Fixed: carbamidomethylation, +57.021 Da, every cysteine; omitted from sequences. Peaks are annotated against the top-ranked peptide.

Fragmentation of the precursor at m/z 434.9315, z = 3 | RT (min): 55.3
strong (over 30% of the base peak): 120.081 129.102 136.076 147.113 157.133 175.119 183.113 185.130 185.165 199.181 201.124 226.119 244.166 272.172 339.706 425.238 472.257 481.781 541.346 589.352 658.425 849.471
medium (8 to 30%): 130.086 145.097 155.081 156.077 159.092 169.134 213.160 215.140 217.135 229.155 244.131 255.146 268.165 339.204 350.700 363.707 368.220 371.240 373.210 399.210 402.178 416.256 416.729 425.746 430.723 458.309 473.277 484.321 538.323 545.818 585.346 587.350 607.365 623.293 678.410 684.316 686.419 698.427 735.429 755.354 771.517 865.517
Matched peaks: y1-H2O = 129.102, y1-NH3 = 130.086, immonium Y = 136.076, y1 = 147.113, a2 = 185.165, b2 = 213.160, y9²⁺ = 545.818, b8 = 865.517
Candidate: LVPQLLNSYKK (0.90)
Mods: none
Theoretical neutral mass: 1301.7707 Da
Error: +1.5 ppm
Explained intensity: 18%
Bond coverage: 3 of 10
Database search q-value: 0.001
Likely interfering peptide: EVLLNGHGLVPR, charge 3, m/z 435.25; its peaks: y1 = 175.119, y2 = 272.172, y3 = 371.240, y4 = 484.321, y5 = 541.346, y7 = 735.429, y8 = 849.471

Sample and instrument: Sample from Sporothrix sp. Cleavage enzyme: trypsin. The measurements used Orbitrap Exploris 480 as the mass spectrometer and HCD for fragmentation.